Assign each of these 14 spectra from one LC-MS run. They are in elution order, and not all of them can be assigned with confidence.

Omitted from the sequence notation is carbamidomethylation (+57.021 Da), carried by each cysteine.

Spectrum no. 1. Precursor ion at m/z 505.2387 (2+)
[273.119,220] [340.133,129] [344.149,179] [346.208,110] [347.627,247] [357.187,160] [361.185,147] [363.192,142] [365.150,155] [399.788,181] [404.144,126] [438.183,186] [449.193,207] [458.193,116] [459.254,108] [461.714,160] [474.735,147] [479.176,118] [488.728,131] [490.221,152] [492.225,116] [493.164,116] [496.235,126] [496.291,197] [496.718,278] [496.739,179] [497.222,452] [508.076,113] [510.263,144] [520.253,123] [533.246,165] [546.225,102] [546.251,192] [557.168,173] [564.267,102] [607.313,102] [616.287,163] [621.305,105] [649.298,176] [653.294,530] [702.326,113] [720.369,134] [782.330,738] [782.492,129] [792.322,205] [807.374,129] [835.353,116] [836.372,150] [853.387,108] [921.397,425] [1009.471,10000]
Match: AREYEADR
Match confidence: almost certain
Competing matches: none found
Precursor mass error: +0.4 ppm
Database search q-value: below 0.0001
Fragment ions: 1009.471: prec, 782.330: y6, 653.294: y5, 921.397: y7-NH3, 496.718: prec-NH3^2, 273.119: y2-NH3, 649.298: b5, 357.187: b3, 490.221: y4, 361.185: y3, 496.235: prec-H2O^2, 520.253: b4, 835.353: b7, 702.326: b6-H2O

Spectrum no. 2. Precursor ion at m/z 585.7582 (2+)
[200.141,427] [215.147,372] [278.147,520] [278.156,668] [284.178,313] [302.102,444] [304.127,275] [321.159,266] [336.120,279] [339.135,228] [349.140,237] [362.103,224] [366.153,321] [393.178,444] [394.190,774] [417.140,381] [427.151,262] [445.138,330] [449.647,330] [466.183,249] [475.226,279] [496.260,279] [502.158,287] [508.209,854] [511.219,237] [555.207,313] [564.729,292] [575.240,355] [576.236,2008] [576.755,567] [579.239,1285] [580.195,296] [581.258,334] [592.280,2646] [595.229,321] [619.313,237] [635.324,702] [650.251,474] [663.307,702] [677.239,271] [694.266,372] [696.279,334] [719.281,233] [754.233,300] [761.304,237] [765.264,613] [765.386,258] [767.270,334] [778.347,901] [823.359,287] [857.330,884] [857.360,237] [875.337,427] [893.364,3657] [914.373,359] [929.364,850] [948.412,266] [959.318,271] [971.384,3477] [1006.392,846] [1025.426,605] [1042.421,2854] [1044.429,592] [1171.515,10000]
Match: KAGGYDADDMK
Match confidence: almost certain
Competing matches: none found
Precursor mass error: -0.4 ppm
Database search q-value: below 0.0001
Fragment ions: 893.364: b9, 971.384: y9, 1042.421: y10, 592.280: b6, 579.239: y5, 778.347: b8, 857.330: y7, 508.209: y4, 1006.392: b10-H2O, 663.307: b7, 278.156: y2, 576.755: prec-H2O^2, 302.102: int(DAD), 393.178: y3, 200.141: b2, 875.337: b9-H2O, 694.266: y6, 914.373: y8, 575.240: b6-NH3, 336.120: int(GYD), 677.239: y6-NH3, 761.304: b8-NH3, 362.103: int(DDM)

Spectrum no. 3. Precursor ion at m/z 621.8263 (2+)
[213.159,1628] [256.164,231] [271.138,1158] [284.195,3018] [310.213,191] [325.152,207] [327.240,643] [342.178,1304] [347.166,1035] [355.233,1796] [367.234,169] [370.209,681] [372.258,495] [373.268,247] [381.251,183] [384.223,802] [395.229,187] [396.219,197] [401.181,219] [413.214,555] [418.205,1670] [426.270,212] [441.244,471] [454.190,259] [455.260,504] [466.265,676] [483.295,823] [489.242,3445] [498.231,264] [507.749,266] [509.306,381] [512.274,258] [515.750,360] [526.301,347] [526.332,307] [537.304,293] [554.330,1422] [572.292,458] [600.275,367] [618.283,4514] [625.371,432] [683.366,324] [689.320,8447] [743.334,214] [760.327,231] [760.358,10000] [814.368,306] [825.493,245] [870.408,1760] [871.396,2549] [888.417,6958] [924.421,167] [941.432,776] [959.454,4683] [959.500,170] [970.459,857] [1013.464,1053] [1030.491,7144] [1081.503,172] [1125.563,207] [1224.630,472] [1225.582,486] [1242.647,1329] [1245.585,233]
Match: VLAAQAAEAAGDR
Match confidence: almost certain
Competing matches: none found
Precursor mass error: +1.3 ppm
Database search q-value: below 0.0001
Fragment ions: 760.358: y8, 689.320: y7, 1030.491: y11, 888.417: y9, 959.454: y10, 618.283: y6, 489.242: y5, 284.195: b3, 871.396: y9-NH3, 355.233: b4, 870.408: y9-H2O, 418.205: y4, 213.159: b2, 554.330: b6, 1242.647: prec, 342.178: int(AAQA), 271.138: int(AAQ), 1013.464: y11-NH3, 347.166: y3, 483.295: b5, 384.223: int(LAAQ), 466.265: b5-NH3, 327.240: a4, 572.292: y12^2, 625.371: b7, 600.275: y6-H2O, 515.750: y11^2, 526.332: a6, 537.304: b6-NH3, 256.164: int(LAA), 401.181: y4-NH3, 743.334: y8-NH3, 1125.563: y12-H2O

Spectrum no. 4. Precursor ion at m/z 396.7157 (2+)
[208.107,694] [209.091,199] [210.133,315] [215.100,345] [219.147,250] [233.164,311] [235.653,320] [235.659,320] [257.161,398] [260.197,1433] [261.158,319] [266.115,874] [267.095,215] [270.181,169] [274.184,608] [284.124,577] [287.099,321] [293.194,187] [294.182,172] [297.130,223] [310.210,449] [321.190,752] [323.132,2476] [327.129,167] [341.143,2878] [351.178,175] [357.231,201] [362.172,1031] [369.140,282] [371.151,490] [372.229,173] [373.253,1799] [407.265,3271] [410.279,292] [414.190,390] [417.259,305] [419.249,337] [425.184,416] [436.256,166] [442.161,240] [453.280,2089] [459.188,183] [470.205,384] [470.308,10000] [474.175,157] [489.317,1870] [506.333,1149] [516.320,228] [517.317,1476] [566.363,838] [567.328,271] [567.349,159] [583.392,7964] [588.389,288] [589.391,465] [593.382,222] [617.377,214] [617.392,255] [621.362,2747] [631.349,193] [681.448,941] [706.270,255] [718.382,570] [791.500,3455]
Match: GNDVFLK
Match confidence: almost certain
Competing matches: none found
Precursor mass error: -1.1 ppm
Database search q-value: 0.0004
Fragment ions: 407.265: y3, 621.362: y5, 260.197: y2, 506.333: y4, 718.382: y6-NH3, 287.099: b3, 369.140: b4-NH3

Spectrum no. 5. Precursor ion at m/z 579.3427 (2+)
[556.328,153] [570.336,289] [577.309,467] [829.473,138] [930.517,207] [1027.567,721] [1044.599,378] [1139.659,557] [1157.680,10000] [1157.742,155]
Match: IPTLRPAFSR
Match confidence: about even
Competing matches: none found
Fragment ions: 1157.680: prec, 1027.567: y9-NH3, 577.309: y5, 1044.599: y9, 570.336: prec-H2O^2, 930.517: y8-NH3, 829.473: y7-NH3

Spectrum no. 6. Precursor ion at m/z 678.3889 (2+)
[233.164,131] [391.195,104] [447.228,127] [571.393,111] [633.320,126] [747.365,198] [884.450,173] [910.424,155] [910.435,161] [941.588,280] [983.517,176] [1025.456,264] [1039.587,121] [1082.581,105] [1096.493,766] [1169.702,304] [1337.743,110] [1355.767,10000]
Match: GELDRDVVVVVR
Match confidence: highly likely
Competing matches: none found
Precursor mass error: +4.7 ppm
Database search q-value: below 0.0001
Fragment ions: 1355.767: prec, 1169.702: y10, 941.588: y8, 983.517: b9, 884.450: b8, 1039.587: y9-NH3, 571.393: y5, 1082.581: b10
Looks chimeric with: FIADYNEISER [z=2] - 391.195: y3, 633.320: y5, 747.365: y6, 910.424: y7, 1025.456: y8, 1096.493: y9

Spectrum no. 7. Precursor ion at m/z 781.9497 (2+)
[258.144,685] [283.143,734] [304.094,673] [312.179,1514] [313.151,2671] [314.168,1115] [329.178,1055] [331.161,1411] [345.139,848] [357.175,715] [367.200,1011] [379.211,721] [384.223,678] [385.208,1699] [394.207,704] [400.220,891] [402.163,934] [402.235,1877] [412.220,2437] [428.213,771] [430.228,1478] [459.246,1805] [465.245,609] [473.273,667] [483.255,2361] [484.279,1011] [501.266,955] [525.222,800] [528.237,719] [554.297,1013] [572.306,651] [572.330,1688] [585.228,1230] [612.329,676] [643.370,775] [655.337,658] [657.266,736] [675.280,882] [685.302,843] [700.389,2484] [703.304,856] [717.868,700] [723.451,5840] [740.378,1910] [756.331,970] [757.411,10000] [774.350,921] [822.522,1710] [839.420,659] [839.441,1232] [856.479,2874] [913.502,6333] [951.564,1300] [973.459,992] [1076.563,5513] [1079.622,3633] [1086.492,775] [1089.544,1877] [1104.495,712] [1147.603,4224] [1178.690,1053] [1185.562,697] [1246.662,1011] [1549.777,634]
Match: EALAVGAEVPGPAIIR
Match confidence: highly likely
Competing matches: none found
Precursor mass error: +1.3 ppm
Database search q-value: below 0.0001
Fragment ions: 723.451: y7, 1079.622: y11, 822.522: y8, 385.208: b4, 951.564: y9, 314.168: b3, 1178.690: y12, 367.200: b4-H2O, 484.279: b5, 612.329: b7

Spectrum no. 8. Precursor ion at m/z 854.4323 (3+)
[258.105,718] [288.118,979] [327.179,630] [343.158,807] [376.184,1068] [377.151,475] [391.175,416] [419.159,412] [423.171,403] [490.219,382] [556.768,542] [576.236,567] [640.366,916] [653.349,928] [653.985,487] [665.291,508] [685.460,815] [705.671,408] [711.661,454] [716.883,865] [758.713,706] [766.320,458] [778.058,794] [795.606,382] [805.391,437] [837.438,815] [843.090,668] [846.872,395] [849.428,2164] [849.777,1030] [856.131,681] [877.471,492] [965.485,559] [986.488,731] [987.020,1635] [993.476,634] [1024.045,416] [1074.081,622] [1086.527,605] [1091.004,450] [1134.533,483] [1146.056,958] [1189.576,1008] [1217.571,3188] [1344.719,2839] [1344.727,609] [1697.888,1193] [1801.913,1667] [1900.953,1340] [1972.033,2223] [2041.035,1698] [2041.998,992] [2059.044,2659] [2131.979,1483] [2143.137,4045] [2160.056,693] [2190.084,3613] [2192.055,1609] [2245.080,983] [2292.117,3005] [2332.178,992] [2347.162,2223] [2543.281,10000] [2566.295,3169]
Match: ETGMPHGVIAHSPDGQFDLAALVAK
Match confidence: highly likely
Competing matches: none found
Precursor mass error: +0.3 ppm
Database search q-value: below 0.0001
Fragment ions: 2143.137: y21, 1217.571: b12, 1344.719: y13, 2131.979: b21, 1189.576: a12, 2245.080: b22, 288.118: b3, 685.460: y7, 993.476: b10, 965.485: a10, 556.768: b11-H2O^2, 419.159: b4

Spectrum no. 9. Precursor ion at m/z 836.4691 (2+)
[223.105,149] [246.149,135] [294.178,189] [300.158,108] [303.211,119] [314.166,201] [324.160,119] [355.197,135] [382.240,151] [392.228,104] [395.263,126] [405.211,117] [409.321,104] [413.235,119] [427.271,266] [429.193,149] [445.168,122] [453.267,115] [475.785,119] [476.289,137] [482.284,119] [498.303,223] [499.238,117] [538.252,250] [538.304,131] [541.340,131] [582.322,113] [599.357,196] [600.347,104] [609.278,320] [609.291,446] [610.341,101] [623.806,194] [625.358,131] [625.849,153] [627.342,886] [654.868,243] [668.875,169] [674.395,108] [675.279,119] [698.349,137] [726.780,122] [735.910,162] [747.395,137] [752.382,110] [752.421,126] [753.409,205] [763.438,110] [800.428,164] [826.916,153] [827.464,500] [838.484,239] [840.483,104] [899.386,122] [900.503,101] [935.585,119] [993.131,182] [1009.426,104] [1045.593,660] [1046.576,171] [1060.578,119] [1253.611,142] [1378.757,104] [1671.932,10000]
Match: KGQLAEPILLADEFK
Match confidence: almost certain
Competing matches: none found
Precursor mass error: -0.4 ppm
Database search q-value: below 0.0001
Fragment ions: 1671.932: prec, 627.342: b6, 1045.593: y9, 827.464: prec-H2O^2, 609.291: y5, 427.271: b4, 538.252: y4, 498.303: b5, 294.178: y2, 476.289: b9^2+i, 625.358: b12^2, 475.785: b9^2, 405.211: y3-H2O, 1378.757: b13

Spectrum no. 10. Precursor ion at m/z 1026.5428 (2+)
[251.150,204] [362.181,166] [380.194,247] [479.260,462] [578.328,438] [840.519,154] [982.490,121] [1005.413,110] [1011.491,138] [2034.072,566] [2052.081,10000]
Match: HLEVVTSDTETPVWVALR
Match confidence: highly likely
Competing matches: none found
Precursor mass error: +1.1 ppm
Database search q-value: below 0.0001
Fragment ions: 2052.081: prec, 479.260: b4, 578.328: b5, 380.194: b3, 251.150: b2, 362.181: b3-H2O, 840.519: y7, 982.490: b9

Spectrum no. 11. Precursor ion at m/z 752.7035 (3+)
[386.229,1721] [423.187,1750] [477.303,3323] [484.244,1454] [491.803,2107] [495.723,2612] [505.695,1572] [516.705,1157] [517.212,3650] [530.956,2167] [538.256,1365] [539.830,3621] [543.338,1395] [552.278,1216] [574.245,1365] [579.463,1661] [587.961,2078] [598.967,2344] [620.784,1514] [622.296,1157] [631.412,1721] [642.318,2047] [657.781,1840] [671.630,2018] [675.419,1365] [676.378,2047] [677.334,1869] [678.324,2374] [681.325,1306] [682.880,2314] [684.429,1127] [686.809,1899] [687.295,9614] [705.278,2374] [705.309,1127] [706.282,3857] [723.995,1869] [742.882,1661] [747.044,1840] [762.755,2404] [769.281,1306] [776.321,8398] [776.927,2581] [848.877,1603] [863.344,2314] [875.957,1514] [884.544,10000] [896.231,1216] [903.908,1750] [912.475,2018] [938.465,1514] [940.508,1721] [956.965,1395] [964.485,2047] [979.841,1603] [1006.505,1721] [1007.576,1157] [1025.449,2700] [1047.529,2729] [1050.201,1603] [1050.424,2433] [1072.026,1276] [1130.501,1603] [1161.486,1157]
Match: LSGFRPLLPPEWSANGREDD
Match confidence: highly likely
Competing matches: none found
Precursor mass error: -3.7 ppm
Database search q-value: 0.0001
Fragment ions: 884.544: b8, 776.321: y7, 539.830: b10^2, 705.278: y6, 863.344: y8, 747.044: prec-NH3^3, 386.229: b7^2, 1072.026: y19^2, 516.705: y9-NH3^2

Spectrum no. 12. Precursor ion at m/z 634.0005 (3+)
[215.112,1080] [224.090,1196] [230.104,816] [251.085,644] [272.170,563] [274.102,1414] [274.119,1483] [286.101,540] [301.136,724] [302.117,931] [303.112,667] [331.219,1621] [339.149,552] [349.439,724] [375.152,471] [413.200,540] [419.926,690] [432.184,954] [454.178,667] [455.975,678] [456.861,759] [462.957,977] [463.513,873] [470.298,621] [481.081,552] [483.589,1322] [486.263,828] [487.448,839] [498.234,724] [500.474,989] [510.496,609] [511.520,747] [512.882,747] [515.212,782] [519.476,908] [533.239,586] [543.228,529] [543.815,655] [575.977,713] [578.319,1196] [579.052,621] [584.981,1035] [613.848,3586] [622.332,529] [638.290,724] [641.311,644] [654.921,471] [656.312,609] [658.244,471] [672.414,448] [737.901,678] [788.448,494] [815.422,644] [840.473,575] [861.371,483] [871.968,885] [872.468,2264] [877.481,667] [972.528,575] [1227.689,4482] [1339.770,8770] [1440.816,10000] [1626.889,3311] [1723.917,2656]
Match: SADWTIAAIPSDLLDRR
Match confidence: almost certain
Competing matches: none found
Precursor mass error: -2.8 ppm
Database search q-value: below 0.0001
Fragment ions: 1440.816: y13, 1339.770: y12, 613.848: y11^2, 1626.889: y14, 1723.917: y15-H2O, 331.219: y2, 274.102: b3, 578.319: y10^2, 215.112: y3-NH3^2, 486.263: y8^2, 641.311: int(PSDLLD), 413.200: int(IPSD), 672.414: y5

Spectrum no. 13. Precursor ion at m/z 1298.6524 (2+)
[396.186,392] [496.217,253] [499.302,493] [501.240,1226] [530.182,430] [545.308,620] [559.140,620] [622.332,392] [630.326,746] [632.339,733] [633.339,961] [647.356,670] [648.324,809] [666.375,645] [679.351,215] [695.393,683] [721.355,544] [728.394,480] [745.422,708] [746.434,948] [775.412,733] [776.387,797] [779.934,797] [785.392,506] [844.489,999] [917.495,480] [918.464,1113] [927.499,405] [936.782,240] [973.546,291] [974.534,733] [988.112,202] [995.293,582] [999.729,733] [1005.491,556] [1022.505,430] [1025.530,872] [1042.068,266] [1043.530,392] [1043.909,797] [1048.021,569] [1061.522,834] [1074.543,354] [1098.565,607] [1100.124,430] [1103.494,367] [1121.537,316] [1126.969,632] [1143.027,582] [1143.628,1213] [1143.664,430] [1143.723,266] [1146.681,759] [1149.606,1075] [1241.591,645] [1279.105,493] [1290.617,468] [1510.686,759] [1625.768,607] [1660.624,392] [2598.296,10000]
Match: LTVSTYQAASGGGMEGIEVLSEQLR
Match confidence: highly likely
Competing matches: none found
Precursor mass error: +2.0 ppm
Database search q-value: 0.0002
Fragment ions: 1143.628: y10, 918.464: b9-NH3, 844.489: y7, 1061.522: b11-H2O, 776.387: b7-NH3, 1510.686: b16, 632.339: y5, 775.412: b7-H2O, 745.422: y6, 545.308: y4, 1048.021: y20^2, 1005.491: b10-NH3, 728.394: y6-NH3, 1022.505: b10, 973.546: y8

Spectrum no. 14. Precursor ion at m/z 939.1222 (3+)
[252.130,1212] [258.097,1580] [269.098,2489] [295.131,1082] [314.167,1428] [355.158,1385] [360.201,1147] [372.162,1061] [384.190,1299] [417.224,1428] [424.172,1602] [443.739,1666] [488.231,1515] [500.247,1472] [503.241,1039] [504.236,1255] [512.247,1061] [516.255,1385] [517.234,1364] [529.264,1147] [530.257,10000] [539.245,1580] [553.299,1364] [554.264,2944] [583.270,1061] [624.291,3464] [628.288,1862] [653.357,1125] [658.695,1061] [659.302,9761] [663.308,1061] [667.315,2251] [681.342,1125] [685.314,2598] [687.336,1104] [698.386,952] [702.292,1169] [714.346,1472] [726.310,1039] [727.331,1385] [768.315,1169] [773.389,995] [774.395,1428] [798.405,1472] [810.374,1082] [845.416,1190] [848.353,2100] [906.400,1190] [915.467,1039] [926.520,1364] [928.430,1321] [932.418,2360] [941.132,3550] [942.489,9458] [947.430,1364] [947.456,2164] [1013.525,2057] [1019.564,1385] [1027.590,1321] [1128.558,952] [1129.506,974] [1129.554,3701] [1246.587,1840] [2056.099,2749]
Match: NTSVTSEEVEAVLAEGADAGLIEPEER
Match confidence: highly likely
Competing matches: none found
Precursor mass error: +1.4 ppm
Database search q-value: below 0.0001
Fragment ions: 530.257: y4, 659.302: y5, 942.489: y8, 848.353: b8, 1013.525: y9, 1246.587: b12, 947.430: b9, 384.190: b4-H2O, 702.292: b7-NH3, 512.247: y4-H2O, 503.241: b5, 1129.506: b11-H2O, 1128.558: y10

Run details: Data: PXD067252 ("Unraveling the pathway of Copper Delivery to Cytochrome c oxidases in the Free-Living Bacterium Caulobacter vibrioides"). Taxon: Caulobacter vibrioides NA1000. Sample conditions: strain: NA1000; material: whole cells. The sample was digested using trypsin. Spectra were acquired on timsTOF Pro.